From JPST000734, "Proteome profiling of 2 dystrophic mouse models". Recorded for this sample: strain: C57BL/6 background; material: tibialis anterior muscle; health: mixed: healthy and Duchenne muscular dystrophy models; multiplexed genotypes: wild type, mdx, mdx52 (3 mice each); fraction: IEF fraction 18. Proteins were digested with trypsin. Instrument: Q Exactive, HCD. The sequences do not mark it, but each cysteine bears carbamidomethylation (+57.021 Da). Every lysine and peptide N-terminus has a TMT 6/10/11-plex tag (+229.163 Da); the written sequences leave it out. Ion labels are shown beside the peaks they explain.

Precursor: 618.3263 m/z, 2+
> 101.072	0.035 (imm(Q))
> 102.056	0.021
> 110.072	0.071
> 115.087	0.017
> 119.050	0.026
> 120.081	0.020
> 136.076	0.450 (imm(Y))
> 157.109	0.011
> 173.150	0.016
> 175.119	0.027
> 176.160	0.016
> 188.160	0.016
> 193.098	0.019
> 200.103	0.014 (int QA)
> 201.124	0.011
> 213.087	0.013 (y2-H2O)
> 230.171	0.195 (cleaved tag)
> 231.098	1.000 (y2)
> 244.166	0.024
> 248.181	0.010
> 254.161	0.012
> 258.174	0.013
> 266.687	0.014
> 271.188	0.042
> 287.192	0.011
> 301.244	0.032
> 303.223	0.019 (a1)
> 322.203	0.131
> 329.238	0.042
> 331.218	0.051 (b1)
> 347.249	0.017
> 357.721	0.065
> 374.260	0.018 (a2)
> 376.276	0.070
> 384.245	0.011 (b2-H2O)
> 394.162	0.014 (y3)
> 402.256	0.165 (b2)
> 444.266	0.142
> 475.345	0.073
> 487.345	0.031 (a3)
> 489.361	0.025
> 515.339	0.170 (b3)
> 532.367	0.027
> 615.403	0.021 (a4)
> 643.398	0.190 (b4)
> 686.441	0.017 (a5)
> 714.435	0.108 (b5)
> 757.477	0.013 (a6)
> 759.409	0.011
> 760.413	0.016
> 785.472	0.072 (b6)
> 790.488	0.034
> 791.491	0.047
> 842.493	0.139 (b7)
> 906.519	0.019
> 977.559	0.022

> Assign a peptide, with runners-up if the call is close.
TAIQAAGYPD
Confidence: 99%

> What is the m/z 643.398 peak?
Identity of m/z 643.398: b4 - the first 4 residues (TAIQ), charge 1+.